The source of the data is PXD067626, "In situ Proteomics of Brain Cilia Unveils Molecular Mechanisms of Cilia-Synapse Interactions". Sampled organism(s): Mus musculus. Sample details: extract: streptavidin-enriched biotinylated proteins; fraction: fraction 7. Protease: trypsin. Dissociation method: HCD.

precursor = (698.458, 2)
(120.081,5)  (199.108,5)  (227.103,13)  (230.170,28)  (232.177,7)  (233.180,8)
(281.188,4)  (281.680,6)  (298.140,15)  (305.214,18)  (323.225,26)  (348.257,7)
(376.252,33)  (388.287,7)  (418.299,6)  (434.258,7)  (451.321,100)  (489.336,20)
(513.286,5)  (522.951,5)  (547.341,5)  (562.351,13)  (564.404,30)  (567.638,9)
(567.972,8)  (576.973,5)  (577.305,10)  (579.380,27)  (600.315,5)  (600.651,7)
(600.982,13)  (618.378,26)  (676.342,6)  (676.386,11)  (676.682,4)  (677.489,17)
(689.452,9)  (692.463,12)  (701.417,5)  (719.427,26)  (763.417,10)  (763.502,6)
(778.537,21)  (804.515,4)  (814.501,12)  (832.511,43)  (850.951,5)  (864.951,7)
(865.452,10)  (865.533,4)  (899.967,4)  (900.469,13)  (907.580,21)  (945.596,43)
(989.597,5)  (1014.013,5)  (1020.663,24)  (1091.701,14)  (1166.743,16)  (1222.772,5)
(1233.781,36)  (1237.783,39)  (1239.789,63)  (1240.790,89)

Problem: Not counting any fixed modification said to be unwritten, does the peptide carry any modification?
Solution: Yes. What should be reported: a TMTpro tag on the N-terminus and a TMTpro tag on K7.

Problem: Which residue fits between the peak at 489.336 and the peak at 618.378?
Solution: They sit 129.042 apart, and that matches glutamate (E) (residue mass 129.043).

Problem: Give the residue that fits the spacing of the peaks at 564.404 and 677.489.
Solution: Gap 113.085: leucine or isoleucine (L/I), residue mass 113.084.

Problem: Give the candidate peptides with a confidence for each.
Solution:
* (+304.21)-ALETLIK(+304.21): probable

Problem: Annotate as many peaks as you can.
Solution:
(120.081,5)[unassigned]  (199.108,5)[unassigned]  (227.103,13)[unassigned]  (230.170,28)[unassigned]  (232.177,7)[unassigned]  (233.180,8)[unassigned]
(281.188,4)[unassigned]  (281.680,6)[unassigned]  (298.140,15)[unassigned]  (305.214,18)[tag ion]  (323.225,26)[unassigned]  (348.257,7)[a1]
(376.252,33)[b1]  (388.287,7)[unassigned]  (418.299,6)[unassigned]  (434.258,7)[unassigned]  (451.321,100)[y1]  (489.336,20)[b2]
(513.286,5)[unassigned]  (522.951,5)[unassigned]  (547.341,5)[unassigned]  (562.351,13)[unassigned]  (564.404,30)[y2]  (567.638,9)[unassigned]
(567.972,8)[unassigned]  (576.973,5)[unassigned]  (577.305,10)[unassigned]  (579.380,27)[unassigned]  (600.315,5)[unassigned]  (600.651,7)[unassigned]
(600.982,13)[unassigned]  (618.378,26)[b3]  (676.342,6)[unassigned]  (676.386,11)[unassigned]  (676.682,4)[unassigned]  (677.489,17)[y3]
(689.452,9)[precursor-H2O++]  (692.463,12)[unassigned]  (701.417,5)[b4-H2O]  (719.427,26)[b4]  (763.417,10)[unassigned]  (763.502,6)[unassigned]
(778.537,21)[y4]  (804.515,4)[a5]  (814.501,12)[b5-H2O]  (832.511,43)[b5]  (850.951,5)[unassigned]  (864.951,7)[unassigned]
(865.452,10)[unassigned]  (865.533,4)[unassigned]  (899.967,4)[unassigned]  (900.469,13)[unassigned]  (907.580,21)[y5]  (945.596,43)[b6]
(989.597,5)[unassigned]  (1014.013,5)[unassigned]  (1020.663,24)[y6]  (1091.701,14)[unassigned]  (1166.743,16)[unassigned]  (1222.772,5)[unassigned]
(1233.781,36)[unassigned]  (1237.783,39)[unassigned]  (1239.789,63)[unassigned]  (1240.790,89)[unassigned]

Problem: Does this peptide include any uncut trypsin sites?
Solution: No missed cleavages.

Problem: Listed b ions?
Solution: b1, b2, b3, b4, b5 and b6.